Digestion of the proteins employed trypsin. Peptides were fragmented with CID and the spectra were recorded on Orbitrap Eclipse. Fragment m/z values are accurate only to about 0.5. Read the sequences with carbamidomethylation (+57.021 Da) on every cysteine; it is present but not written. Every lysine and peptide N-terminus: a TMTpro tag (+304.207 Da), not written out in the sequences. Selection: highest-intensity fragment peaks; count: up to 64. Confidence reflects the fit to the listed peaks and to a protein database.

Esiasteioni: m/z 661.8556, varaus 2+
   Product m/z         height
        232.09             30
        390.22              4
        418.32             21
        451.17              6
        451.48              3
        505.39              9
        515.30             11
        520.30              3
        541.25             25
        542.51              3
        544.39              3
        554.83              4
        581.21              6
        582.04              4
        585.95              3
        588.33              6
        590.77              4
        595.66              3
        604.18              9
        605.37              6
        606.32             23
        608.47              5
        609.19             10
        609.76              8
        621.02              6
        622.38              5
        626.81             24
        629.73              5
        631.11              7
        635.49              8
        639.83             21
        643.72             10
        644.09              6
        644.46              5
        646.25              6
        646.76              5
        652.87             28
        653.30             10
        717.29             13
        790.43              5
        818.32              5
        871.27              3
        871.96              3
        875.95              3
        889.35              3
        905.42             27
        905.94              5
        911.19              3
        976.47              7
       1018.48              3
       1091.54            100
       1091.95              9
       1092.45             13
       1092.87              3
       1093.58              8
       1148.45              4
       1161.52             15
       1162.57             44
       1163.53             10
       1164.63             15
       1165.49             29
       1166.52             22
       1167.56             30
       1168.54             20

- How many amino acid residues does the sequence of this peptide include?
  It has 9 residues.

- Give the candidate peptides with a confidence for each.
  LSTPSWDGR
Estimated probability: 99%

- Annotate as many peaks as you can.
  232.09 y2 | 390.22 a1 | 418.32 b1 | 505.39 b2 | 515.30 y4-H2O | 588.33 b3-H2O | 606.32 b3 | 652.87 prec-H2O++ | 717.29 y6 | 790.43 b5 | 818.32 y7 | 905.42 y8 | 976.47 b6 | 1091.54 b7 | 1148.45 b8

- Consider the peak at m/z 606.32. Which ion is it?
  m/z 606.32 represents b3, namely the first 3 residues (LST), charge 1+.

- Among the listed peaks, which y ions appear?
  y2, y6, y7 and y8.

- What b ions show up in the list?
  b1, b2, b3, b5, b6, b7 and b8.